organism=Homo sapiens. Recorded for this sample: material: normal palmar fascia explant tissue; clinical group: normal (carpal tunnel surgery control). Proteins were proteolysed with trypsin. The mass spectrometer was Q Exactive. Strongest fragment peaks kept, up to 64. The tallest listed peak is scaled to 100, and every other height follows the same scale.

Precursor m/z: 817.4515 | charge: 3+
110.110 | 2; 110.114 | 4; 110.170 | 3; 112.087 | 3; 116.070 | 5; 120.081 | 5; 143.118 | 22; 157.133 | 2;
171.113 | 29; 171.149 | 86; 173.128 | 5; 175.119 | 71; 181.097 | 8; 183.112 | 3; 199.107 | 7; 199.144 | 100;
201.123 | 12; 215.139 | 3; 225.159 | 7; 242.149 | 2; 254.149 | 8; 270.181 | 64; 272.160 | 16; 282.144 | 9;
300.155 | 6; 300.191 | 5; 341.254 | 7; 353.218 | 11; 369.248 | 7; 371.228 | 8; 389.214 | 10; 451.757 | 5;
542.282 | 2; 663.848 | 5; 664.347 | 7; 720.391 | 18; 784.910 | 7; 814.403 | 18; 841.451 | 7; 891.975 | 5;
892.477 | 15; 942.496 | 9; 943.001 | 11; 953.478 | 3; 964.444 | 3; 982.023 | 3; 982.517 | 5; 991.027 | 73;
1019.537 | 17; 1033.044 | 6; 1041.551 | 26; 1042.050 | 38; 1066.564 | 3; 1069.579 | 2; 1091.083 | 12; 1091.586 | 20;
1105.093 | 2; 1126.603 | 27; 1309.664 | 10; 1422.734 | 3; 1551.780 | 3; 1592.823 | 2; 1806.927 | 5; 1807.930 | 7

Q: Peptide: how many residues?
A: It contains 22 residues.

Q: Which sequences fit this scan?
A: VVAVTPTTLELGWLRPQAEVDR, 99%

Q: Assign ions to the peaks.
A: 199.144 [b_2], 171.149 [a_2], 991.027 [y_17^2], 175.119 [y_1], 270.181 [b_3], 1042.050 [y_18^2+i], 171.113 [int. VA], 1126.603 [y_20^2], 1041.551 [y_18^2], 143.118 [int. VA-CO], 1091.586 [y_19^2+i], 814.403 [y_7], 720.391 [y_12^2], 272.160 [int. AVT], 1091.083 [y_19^2], 201.123 [int. VT], 943.001 [y_16^2+i], 1309.664 [y_11-NH3], 389.214 [y_3], 282.144 [int. TPT-H2O], 942.496 [y_16^2], 371.228 [int. VAVT], 254.149 [int. AVT-H2O], 181.097 [int. TP-H2O], 199.107 [int. TP], 369.248 [b_4], 841.451 [y_14^2], 784.910 [y_13^2], 664.347 [y_11^2+i], 341.254 [a_4], 300.155 [int. TPT], 1033.044 [y_18-NH3^2], 982.517 [y_17-NH3^2], 663.848 [y_11^2], 891.975 [y_15^2], 173.128 [int. VT-CO], 1551.780 [y_13-NH3], 982.023 [y_17-H2O^2], 1066.564 [y_9-NH3], 112.087 [Imm-R-NH3], 1422.734 [y_12-NH3], 183.112 [int. VT-H2O], 953.478 [y_8-NH3], 215.139 [int. TL], 542.282 [int. PTTLE]

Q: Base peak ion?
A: Peak m/z 199.144 -> b_2: the first 2 residues (VV), charge 1+.

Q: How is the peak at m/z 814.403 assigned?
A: mz=814.403; ion=y_7; description=the last 7 residues (PQAEVDR), charge 1+